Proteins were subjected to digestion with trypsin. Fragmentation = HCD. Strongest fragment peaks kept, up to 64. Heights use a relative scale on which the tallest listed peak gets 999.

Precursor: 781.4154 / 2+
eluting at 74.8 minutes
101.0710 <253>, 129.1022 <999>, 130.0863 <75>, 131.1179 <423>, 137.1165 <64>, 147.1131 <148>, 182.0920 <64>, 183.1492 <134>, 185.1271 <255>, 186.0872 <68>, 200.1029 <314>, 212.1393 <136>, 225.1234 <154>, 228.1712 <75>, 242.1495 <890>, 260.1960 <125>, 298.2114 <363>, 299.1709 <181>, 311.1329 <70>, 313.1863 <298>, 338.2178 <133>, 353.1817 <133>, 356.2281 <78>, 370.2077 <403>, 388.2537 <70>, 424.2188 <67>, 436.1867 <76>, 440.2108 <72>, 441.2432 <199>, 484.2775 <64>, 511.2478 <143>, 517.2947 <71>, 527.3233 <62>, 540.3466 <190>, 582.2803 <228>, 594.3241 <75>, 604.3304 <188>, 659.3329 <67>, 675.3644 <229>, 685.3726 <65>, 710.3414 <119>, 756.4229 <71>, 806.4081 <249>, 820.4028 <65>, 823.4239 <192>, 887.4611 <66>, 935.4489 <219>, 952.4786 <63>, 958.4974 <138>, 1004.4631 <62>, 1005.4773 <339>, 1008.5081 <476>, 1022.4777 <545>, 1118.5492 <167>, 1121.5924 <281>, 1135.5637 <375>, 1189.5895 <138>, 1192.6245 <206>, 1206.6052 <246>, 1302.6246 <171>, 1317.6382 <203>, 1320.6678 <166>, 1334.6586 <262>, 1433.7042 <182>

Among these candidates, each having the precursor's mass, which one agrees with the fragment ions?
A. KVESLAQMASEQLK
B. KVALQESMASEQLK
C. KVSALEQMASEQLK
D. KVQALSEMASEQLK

D, that is, KVQALSEMASEQLK.

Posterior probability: 99%
Peak identities: imm(Q) at 101.0710, y1-H2O at 129.1022, y1-NH3 at 130.0863, y1 at 147.1131, b2 at 228.1712, y2 at 260.1960, internal-VQA at 299.1709, internal-QAL at 313.1863, b3-H2O at 338.2178, b3 at 356.2281, b7-NH3 2+ at 370.2077, y3 at 388.2537, y4 at 517.2947, b5 at 540.3466, y5 at 604.3304, y6 at 675.3644, b7 at 756.4229, y7 at 806.4081, b8 at 887.4611, y8 at 935.4489, b9 at 958.4974, y9-H2O at 1004.4631, y9 at 1022.4777, y10-NH3 at 1118.5492, y10 at 1135.5637, y11 at 1206.6052, b12 at 1302.6246, y12-NH3 at 1317.6382, y12 at 1334.6586